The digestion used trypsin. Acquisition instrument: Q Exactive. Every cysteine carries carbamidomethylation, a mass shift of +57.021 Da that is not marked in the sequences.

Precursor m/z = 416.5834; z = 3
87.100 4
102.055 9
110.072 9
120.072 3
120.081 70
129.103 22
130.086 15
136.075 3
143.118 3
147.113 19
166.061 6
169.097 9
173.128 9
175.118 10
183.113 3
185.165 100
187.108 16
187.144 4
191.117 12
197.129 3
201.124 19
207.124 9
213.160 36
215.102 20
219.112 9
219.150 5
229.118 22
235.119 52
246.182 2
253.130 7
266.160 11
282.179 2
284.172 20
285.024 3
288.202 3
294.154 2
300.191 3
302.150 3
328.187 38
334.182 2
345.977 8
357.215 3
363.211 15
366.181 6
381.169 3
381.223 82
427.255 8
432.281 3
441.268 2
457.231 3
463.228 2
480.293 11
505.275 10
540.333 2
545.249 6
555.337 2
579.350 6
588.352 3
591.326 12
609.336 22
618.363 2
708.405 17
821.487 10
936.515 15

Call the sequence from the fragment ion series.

Precursor at m/z 416.5834 and 3+, hence neutral mass 1246.728 Da.

y ions: C-terminus first, starting mass water plus a proton (19.018):
y1 147.113: +128.095 = K
y2 284.172: +137.059 = H
y3 381.223: +97.051 = P
y4 480.293: +99.070 = V
y5 609.336: +129.043 = E
y6 708.405: +99.069 = V
y7 821.487: +113.082 = L/I
y8 936.515: +115.028 = D
Remaining mass between the last y ion and MH+: 311.22 = a gap, not read here

b ions, from the N-terminus, starting at a proton (1.007):
b2 213.160: +212.153 = a gap that fits L/I + V (order open)
b4 427.255: +214.095 = a gap that fits D + V (order open)
b5 540.333: +113.078 = L/I

Between the cleavages of b 213.160 and y 936.515, by the precursor mass: 99.07 = V

These singly charged ions give only part of the sequence: (212.153 Da)VDLVEVPHK. L stands for leucine or isoleucine, which have the same mass.

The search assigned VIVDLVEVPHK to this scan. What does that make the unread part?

VI accounts for the 212.153 gap (calc. 212.152).
Whole peptide: calculated 1246.729 Da, measured 1246.728.

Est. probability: 0.99
Annotation: y1 = 147.113, y2 = 284.172, y3 = 381.223, y3(2+) = 191.117, y4 = 480.293, y5 = 609.336, y6 = 708.405, y7 = 821.487, y8 = 936.515, b2 = 213.160, b4 = 427.255, b5 = 540.333, y1-18 = 129.103, y1-17 = 130.086, y2-18 = 266.160, y5-18 = 591.326, a2 = 185.165, int VD-28 = 187.108, int VP = 197.129, int DL-28 = 201.124, int PH-28 = 207.124, int VD = 215.102, int DL = 229.118, int PH = 235.119, int IVD = 328.187, int IVDL = 441.268, int DLVE = 457.231, int EVPH = 463.228, imm(E) = 102.055, imm(H) = 110.072